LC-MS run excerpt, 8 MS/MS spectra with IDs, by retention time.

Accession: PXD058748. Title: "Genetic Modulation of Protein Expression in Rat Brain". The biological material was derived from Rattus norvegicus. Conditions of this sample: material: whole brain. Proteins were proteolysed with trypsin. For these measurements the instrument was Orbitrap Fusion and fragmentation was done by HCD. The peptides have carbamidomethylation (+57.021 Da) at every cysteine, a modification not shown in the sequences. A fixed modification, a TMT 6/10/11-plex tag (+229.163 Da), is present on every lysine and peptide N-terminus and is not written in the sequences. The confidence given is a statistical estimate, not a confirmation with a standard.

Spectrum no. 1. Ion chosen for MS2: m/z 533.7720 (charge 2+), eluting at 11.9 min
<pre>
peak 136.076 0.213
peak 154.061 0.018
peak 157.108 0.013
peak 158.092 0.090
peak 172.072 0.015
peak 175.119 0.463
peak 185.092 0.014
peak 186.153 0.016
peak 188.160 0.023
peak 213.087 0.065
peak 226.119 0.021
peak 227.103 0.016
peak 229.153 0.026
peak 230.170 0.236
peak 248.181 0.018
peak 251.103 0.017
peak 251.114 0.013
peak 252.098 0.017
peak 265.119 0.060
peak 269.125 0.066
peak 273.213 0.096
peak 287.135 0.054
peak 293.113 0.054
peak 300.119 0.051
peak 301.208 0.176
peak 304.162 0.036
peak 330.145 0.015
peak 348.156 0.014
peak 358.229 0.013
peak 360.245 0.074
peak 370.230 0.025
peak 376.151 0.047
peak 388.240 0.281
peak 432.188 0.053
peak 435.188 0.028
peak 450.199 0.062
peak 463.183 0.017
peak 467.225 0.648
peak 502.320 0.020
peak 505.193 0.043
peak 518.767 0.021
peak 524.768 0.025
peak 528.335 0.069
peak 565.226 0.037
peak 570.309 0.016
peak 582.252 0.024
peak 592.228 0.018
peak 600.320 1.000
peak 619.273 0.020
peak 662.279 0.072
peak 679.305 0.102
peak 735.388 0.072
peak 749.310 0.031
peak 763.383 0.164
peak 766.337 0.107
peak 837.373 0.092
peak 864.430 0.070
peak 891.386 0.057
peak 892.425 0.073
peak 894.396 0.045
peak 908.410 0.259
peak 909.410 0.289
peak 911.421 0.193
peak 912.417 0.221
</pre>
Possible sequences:
#1 ASPDYER	99%
Chemical formula: C43[13C]4H72N11[15N]O16; Matched intensity: 73%; Measured neutral mass: 1065.529 Da; Order taken from the database: none
Peak labels:
175.119  y1 +R
304.162  y2 +E
467.225  y3 +Y
582.252  y4 +D
679.305  y5 +P
766.337  y6 +S
301.208  b1 +A
388.240  b2 +S
600.320  b4 +PD
763.383  b5 +Y
892.425  b6 +E
157.108  y1-H2O
158.092  y1-NH3
287.135  y2-NH3
450.199  y3-NH3
565.226  y4-NH3
662.279  y5-NH3
749.310  y6-NH3
370.230  b2-H2O
273.213  a1
360.245  a2
735.388  a5
864.430  a6
524.768  precursor-H2O++
185.092  int SP
213.087  int PD
265.119  int YE-CO
293.113  int YE
300.119  int SPD
376.151  int PDY
463.183  int SPDY
505.193  int PDYE
136.076  imm. Y
230.170  cleaved tag

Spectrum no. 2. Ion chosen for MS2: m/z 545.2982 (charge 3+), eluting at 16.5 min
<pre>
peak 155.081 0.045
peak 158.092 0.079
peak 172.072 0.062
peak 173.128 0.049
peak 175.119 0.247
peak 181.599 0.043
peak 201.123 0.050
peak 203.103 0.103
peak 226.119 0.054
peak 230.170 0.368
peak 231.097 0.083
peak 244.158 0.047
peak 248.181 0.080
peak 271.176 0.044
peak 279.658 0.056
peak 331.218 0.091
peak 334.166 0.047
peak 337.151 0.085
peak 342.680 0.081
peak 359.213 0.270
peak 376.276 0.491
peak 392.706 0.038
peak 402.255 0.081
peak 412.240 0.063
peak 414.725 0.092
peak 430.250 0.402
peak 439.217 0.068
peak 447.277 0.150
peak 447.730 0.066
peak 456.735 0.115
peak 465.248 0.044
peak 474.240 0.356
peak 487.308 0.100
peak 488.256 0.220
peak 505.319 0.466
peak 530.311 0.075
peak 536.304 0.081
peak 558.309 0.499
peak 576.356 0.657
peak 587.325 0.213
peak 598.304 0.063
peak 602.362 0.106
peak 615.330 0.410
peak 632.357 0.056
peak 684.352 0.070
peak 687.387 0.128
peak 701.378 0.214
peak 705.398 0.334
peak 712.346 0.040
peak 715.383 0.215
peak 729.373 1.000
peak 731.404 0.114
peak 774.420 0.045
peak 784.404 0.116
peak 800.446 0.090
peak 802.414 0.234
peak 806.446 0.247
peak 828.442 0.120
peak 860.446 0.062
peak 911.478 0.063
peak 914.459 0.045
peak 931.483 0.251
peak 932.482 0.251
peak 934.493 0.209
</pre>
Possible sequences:
#1 EAQGNVTEAEK	99%
Chemical formula: C63[13C]8H118N16[15N]2O25; Matched intensity: 62%; Measured neutral mass: 1632.873 Da; Order taken from the database: none
Peak labels:
376.276  y1 +K
505.319  y2 +E
576.356  y3 +A
705.398  y4 +E
806.446  y5 +T
359.213  b1 +E
430.250  b2 +A
558.309  b3 +Q
615.330  b4 +G
729.373  b5 +N
828.442  b6 +V
487.308  y2-H2O
244.158  y2-H2O++
687.387  y4-H2O
412.240  b2-H2O
598.304  b4-NH3
712.346  b5-NH3
911.478  b7-H2O
331.218  a1
402.255  a2
530.311  a3
701.378  a5
800.446  a6
172.072  int GN
173.128  int VT-CO
201.123  int VT
203.103  int TE-CO
231.097  int TE
230.170  cleaved tag

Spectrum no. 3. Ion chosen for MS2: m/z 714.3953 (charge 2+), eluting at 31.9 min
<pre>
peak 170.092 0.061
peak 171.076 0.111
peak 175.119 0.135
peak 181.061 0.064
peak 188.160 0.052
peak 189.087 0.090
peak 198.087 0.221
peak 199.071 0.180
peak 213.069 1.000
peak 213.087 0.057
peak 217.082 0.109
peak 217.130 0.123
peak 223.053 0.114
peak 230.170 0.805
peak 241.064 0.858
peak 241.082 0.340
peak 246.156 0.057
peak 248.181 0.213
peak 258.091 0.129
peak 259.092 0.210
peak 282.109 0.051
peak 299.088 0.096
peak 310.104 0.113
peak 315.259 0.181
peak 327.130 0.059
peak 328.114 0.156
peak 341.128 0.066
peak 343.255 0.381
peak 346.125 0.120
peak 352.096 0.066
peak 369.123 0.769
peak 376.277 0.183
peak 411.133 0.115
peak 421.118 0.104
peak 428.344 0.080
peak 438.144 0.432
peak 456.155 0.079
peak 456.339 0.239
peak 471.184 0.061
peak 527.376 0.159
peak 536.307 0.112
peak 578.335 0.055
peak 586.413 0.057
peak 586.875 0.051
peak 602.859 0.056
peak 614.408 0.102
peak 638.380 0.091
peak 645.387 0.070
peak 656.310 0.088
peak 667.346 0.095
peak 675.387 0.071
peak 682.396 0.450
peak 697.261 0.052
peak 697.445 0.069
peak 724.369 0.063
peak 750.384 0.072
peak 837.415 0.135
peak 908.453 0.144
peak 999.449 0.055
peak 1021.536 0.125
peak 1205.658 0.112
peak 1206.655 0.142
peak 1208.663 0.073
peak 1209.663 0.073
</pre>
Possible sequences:
#1 LLASM[Oxidation]MCK	85%
Chemical formula: C55[13C]8H112N12[15N]2O16S3; Matched intensity: 31%; Measured neutral mass: 1426.776 Da; Order taken from the database: none
Peak labels:
376.277  y1 +K
536.307  y2 +C
667.346  y3 +M
343.255  b1 +L
456.339  b2 +L
527.376  b3 +A
614.408  b4 +S
750.384  y4-CH4SO
837.415  y5-CH4SO
908.453  y6-CH4SO
1021.536  y7-CH4SO
697.445  b5-CH4SO
315.259  a1
428.344  a2
586.413  a4
682.396  precursor-CH4SO++
230.170  cleaved tag

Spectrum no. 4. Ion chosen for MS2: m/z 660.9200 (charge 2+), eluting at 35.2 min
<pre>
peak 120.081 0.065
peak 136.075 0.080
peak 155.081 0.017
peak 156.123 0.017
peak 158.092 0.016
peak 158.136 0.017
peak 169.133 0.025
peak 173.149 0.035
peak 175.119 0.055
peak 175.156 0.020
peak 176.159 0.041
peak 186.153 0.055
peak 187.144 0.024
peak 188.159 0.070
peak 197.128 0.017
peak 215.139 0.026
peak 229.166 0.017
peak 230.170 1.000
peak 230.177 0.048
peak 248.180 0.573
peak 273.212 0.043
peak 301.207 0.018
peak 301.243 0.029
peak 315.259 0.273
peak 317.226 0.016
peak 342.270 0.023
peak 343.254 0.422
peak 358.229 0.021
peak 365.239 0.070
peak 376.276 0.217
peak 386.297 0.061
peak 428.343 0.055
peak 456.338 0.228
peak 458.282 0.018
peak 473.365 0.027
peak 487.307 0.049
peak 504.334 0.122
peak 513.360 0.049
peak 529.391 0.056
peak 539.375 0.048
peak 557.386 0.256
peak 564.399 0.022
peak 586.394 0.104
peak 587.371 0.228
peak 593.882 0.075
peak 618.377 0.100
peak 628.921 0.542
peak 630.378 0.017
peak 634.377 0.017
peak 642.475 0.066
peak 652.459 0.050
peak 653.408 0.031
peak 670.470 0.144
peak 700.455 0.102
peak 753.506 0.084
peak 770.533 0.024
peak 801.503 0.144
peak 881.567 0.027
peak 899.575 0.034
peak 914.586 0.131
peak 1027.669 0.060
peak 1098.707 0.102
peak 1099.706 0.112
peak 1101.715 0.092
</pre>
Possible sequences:
#1 LLTLM[Oxidation]QK	99%
Chemical formula: C54[13C]8H111N11[15N]2O15S; Matched intensity: 64%; Measured neutral mass: 1319.825 Da; Order taken from the database: none
Peak labels:
376.276  y1 +K
504.334  y2 +Q
343.254  b1 +L
456.338  b2 +L
557.386  b3 +T
670.470  b4 +L
487.307  y2-NH3
587.371  y3-CH4SO
700.455  y4-CH4SO
801.503  y5-CH4SO
914.586  y6-CH4SO
539.375  b3-H2O
652.459  b4-H2O
753.506  b5-CH4SO
881.567  b6-CH4SO
315.259  a1
428.343  a2
529.391  a3
642.475  a4
628.921  precursor-CH4SO++
230.170  cleaved tag

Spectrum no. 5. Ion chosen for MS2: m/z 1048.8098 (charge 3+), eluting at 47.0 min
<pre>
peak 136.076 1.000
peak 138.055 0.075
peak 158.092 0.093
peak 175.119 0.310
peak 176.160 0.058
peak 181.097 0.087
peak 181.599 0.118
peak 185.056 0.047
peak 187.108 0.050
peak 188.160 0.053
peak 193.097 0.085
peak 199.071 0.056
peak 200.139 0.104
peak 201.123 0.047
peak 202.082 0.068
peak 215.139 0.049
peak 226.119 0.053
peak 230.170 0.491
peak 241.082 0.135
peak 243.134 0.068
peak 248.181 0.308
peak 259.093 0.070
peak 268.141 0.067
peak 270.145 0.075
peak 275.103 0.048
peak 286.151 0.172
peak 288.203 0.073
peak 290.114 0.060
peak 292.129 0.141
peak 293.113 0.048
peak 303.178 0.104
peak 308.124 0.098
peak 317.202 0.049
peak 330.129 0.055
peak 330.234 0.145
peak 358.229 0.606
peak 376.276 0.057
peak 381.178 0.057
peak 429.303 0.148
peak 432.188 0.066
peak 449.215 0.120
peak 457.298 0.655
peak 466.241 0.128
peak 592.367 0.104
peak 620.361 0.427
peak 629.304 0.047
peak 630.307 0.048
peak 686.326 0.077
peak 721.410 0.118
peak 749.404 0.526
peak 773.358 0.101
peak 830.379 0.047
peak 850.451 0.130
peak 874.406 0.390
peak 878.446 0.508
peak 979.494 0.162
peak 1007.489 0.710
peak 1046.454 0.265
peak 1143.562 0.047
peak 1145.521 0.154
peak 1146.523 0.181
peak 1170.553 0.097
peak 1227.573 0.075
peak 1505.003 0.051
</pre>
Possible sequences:
#1 QVYEEEYGSNLEDDVVGDTSGYYQR	99%
Chemical formula: C133[13C]4H199N32[15N]O52; Matched intensity: 83%; Measured neutral mass: 3143.408 Da; Order taken from the database: S9-V15, G17-D18
Peak labels:
175.119  y1 +R
303.178  y2 +Q
466.241  y3 +Y
629.304  y4 +Y
686.326  y5 +G
773.358  y6 +S
874.406  y7 +T
1046.454  y9 +GD
1145.521  y10 +V
358.229  b1 +Q
457.298  b2 +V
620.361  b3 +Y
749.404  b4 +E
878.446  b5 +E
1007.489  b6 +E
1170.553  b7 +Y
1227.573  b8 +G
158.092  y1-NH3
286.151  y2-NH3
449.215  y3-NH3
330.234  a1
429.303  a2
592.367  a3
721.410  a4
850.451  a5
979.494  a6
202.082  int SN
215.139  int LE-CO
241.082  int EE-H2O
243.134  int LE
259.093  int EE
275.103  int YE-H2O
290.114  int YGS-H2O
292.129  int YQ
293.113  int YE
308.124  int YGS
330.129  int DDV
136.076  imm. Y
230.170  cleaved tag
1146.523  y10 isotope

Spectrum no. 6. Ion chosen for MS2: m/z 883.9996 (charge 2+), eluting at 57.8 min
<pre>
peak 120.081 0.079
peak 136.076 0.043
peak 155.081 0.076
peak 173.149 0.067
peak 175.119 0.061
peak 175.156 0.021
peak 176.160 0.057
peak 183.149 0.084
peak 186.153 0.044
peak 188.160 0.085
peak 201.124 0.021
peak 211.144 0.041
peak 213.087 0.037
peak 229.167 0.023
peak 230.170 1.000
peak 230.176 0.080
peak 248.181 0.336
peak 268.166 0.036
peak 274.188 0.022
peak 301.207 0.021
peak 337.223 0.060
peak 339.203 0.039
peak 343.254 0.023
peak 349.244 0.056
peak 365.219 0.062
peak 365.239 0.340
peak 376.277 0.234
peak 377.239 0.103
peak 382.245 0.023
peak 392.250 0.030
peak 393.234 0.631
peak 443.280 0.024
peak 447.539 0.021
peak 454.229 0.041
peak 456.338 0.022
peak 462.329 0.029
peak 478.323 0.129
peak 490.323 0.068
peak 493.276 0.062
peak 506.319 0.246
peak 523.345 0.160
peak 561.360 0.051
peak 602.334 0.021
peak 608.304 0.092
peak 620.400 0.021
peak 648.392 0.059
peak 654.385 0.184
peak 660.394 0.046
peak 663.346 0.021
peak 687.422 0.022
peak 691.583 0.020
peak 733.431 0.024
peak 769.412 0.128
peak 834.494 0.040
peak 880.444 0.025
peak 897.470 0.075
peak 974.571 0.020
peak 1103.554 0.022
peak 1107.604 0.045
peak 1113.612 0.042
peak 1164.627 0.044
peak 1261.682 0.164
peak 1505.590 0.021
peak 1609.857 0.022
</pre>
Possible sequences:
#1 YLPGPLQDMFK	99%
Chemical formula: C78[13C]8H133N15[15N]2O20S; Matched intensity: 71%; Measured neutral mass: 1765.985 Da; Order taken from the database: P5-L6
Peak labels:
376.277  y1 +K
523.345  y2 +F
654.385  y3 +M
769.412  y4 +D
897.470  y5 +Q
1107.604  y7 +PL
1164.627  y8 +G
1261.682  y9 +P
393.234  b1 +Y
506.319  b2 +L
660.394  b4 +PG
1113.612  b8
880.444  y5-NH3
365.239  a1
478.323  a2
155.081  int PG
183.149  int LP-CO
211.144  int LP
268.166  int LPG
339.203  int PLQ
365.219  int LPGP
454.229  int PLQD
493.276  int PGPLQ
608.304  int PGPLQD
120.081  imm. F
136.076  imm. Y
230.170  cleaved tag

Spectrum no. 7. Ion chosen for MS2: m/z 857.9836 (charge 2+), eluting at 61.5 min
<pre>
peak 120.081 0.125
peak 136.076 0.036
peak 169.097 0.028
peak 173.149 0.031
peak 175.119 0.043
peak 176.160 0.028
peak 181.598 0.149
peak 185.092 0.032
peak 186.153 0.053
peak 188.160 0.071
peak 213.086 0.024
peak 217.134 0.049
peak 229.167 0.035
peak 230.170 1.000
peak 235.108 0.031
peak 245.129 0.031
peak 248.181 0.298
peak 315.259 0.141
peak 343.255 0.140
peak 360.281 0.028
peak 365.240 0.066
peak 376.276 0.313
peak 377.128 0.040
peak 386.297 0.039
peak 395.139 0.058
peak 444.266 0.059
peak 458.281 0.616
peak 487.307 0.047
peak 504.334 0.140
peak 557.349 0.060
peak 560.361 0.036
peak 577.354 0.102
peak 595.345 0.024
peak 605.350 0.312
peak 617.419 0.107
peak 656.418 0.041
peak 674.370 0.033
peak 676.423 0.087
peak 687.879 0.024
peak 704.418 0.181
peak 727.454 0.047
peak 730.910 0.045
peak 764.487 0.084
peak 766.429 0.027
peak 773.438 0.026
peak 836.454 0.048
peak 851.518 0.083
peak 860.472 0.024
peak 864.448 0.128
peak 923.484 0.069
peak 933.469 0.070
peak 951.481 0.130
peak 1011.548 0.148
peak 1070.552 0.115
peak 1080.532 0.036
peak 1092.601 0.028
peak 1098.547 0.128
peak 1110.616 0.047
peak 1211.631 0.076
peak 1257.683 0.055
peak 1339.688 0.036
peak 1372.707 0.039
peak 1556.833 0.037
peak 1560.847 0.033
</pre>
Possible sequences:
#1 LDFVCSFLQK	99%
Chemical formula: C74[13C]8H129N15[15N]2O20S; Matched intensity: 75%; Measured neutral mass: 1713.953 Da; Order taken from the database: none
Peak labels:
376.276  y1 +K
504.334  y2 +Q
617.419  y3 +L
764.487  y4 +F
851.518  y5 +S
1011.548  y6 +C
1110.616  y7 +V
1257.683  y8 +F
1372.707  y9 +D
343.255  b1 +L
458.281  b2 +D
605.350  b3 +F
704.418  b4 +V
864.448  b5 +C
951.481  b6 +S
1098.547  b7 +F
1211.631  b8 +L
1339.688  b9 +Q
487.307  y2-NH3
1092.601  y7-H2O
933.469  b6-H2O
1080.532  b7-H2O
315.259  a1
577.354  a3
676.423  a4
836.454  a5
923.484  a6
1070.552  a7
235.108  int SF
377.128  int CSF-H2O
395.139  int CSF
120.081  imm. F
230.170  cleaved tag

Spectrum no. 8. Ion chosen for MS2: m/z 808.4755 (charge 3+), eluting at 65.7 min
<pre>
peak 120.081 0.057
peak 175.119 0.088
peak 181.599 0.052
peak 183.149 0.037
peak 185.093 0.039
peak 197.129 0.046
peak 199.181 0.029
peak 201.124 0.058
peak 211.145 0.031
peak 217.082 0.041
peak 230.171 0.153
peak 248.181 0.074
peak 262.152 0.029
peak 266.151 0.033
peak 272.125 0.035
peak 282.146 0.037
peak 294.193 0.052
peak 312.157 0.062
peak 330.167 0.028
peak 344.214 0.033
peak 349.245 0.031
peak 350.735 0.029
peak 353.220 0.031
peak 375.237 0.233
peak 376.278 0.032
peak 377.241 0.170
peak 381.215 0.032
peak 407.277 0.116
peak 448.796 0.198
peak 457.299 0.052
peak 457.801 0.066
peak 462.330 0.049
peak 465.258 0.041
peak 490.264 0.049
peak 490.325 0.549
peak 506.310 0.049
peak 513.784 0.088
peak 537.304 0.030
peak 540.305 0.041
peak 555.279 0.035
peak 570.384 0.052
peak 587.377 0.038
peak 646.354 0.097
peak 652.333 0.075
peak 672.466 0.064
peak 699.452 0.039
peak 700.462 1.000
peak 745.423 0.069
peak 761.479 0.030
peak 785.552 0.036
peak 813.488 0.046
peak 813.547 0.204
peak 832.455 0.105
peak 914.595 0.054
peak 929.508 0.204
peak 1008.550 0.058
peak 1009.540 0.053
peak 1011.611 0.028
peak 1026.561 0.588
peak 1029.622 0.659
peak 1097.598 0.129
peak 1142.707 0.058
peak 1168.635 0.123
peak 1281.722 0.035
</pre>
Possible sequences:
#1 FLPLITDILAAPPSVGVDISR	99%
Chemical formula: C110[13C]4H188N25[15N]O31; Matched intensity: 84%; Measured neutral mass: 2422.405 Da; Order taken from the database: G16-V17
Peak labels:
175.119  y1 +R
262.152  y2 +S
375.237  y3 +I
490.264  y4 +D
646.354  y6 +GV
745.423  y7 +V
832.455  y8 +S
929.508  y9 +P
465.258  y9++
1026.561  y10 +P
513.784  y10++
1097.598  y11 +A
1168.635  y12 +A
1281.722  y13 +L
377.241  b1 +F
490.325  b2 +L
587.377  b3 +P
700.462  b4 +L
813.547  b5 +I
914.595  b6 +T
1029.622  b7 +D
1142.707  b8 +I
1008.550  y10-H2O
1009.540  y10-NH3
1011.611  b7-H2O
349.245  a1
462.330  a2
672.466  a4
785.552  a5
183.149  int LP-CO
185.093  int PS
201.124  int IS
211.145  int LP
217.082  int TD
266.151  int APP
272.125  int GVD
282.146  int PPS
312.157  int ITD-H2O
330.167  int ITD
353.220  int LAAP
381.215  int PPSV
537.304  int PPSVGV
540.305  int PLITD
555.279  int PSVGVD
120.081  imm. F
230.171  cleaved tag